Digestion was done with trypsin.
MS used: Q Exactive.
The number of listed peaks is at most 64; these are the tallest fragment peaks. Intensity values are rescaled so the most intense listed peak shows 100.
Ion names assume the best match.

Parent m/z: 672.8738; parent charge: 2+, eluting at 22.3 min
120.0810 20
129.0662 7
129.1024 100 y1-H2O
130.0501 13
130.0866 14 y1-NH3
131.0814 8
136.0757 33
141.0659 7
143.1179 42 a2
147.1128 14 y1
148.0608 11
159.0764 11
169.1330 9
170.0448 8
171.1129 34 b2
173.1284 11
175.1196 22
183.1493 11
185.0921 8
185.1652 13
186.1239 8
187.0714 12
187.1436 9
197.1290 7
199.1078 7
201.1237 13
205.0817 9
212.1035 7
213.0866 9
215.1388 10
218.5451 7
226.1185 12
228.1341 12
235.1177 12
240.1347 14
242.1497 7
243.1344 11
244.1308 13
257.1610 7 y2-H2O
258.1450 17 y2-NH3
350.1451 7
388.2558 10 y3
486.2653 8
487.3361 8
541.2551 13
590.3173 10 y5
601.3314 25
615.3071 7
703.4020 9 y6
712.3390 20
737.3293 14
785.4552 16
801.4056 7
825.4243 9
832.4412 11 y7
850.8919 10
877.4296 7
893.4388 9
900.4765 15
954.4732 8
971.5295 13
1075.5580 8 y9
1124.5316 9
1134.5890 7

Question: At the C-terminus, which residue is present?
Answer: K (lysine).

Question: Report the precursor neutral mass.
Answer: 1343.733 Da; that is (m/z − 1.00728) times 2.

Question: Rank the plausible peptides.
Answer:
* AVVDKELSDLQK | firm